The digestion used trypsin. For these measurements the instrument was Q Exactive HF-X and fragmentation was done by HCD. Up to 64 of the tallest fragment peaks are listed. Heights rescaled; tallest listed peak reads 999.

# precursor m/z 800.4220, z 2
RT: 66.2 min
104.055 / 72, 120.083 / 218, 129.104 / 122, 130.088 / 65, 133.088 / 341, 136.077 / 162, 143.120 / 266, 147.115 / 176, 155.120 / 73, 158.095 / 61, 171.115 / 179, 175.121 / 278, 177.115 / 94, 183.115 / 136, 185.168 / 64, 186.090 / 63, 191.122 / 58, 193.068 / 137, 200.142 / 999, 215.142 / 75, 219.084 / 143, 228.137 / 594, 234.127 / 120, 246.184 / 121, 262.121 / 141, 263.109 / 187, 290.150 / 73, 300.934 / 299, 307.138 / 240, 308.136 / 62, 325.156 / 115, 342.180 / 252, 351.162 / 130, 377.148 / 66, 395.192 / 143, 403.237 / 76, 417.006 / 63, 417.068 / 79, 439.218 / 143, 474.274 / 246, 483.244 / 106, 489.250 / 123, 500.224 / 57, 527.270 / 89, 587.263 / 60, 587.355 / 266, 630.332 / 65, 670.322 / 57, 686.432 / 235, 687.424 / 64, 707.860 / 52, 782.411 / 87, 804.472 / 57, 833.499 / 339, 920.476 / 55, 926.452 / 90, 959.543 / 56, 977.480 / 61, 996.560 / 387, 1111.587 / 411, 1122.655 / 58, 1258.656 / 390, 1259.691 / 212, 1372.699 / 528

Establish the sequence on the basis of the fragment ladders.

For precursor m/z 800.4220 and charge 2+: neutral mass 1598.829 Da.

In the y series, reading runs from the C-terminus and begins at water plus a proton (19.018):
y1 175.121: +156.103 = R
y2 290.150: +115.029 = D
y3 403.237: +113.087 = L/I
y4 474.274: +71.037 = A
y5 587.355: +113.081 = L/I
y6 686.432: +99.077 = V
y7 833.499: +147.067 = F
y8 996.560: +163.061 = Y
y9 1111.587: +115.027 = D
y10 1258.656: +147.069 = F
y11 1372.699: +114.043 = N
Taking the last y ion from MH+ leaves 227.14 = a gap that fits A + R, or L/I + N, or Q + V (order open)

Start at 1.007 (a proton) and follow the b series from the N-terminus:
b2 228.137: +227.130 = a gap that fits A + R, or L/I + N, or Q + V (order open)
b3 342.180: +114.043 = N
b4 489.250: +147.070 = F

Combined: {227.130}NFDYFVLALDR. These steps give only the mass of each gap. Read L as L or I.

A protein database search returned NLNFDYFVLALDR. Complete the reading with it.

NL weighs 227.127, for the gap of 227.130.
Peptide mass: 1598.809 Da (calculated).

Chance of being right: 99%
Peaks accounted for:
imm F	120.083
imm Y	136.077
y1-NH3	158.095
y1	175.121
a2	200.142
b2	228.137
internal NF-CO	234.127
internal NF	262.121
y2	290.150
b3-NH3	325.156
b3	342.180
internal NFD	377.148
y3	403.237
y4	474.274
b4	489.250
b5-NH3	587.263
y5	587.355
y6	686.432
y7	833.499
y8	996.560
y9	1111.587
y10	1258.656
y11	1372.699